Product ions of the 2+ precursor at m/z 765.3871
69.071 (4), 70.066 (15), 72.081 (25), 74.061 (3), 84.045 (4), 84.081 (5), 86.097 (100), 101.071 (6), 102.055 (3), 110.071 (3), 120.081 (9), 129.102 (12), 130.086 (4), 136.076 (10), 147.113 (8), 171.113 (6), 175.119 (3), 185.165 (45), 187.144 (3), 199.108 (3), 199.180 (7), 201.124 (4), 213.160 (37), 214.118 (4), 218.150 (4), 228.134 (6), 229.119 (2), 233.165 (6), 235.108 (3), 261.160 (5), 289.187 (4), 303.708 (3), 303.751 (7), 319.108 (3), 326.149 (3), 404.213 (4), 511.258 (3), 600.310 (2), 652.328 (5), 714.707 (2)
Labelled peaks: 147.113 y1, 218.150 y2, 289.187 y3, 404.213 y4, 652.328 y6, 213.160 b2, 129.102 y1-18, 130.086 y1-17, 201.124 y2-17, 185.165 a2, 171.113 int(IG), 228.134 int(IGG), 235.108 int(AY), 319.108 int(GGGM(+15.99)), 72.081 imm. V, 74.061 imm. T, 84.081 imm. K-17, 86.097 imm. L/I, 120.081 imm. F, 136.076 imm. Y
Best match: VIIGGGM(+15.99)AYTFDAAK 90%
Formula: C69H108N16O21S
Calculated mass: 1528.7596 Da
Intensity explained: 77%
Bond coverage: 6 of 14
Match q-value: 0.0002
Organism: Fructobacillus tropaeoli
Order not shown by the fragments: V1-I2, I3-Y9, T10-F11

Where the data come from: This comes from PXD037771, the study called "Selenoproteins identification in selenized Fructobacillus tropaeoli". In terms of species, the sample is from Fructobacillus tropaeoli. Experimental condition: strain: CRL 2034; material: cell-free extract; medium: MRSf; time: 24 h growth; extract: size-exclusion chromatography selenium peak fraction, trypsin digest. Cleaved with trypsin. Measured on Q Exactive HF (HCD).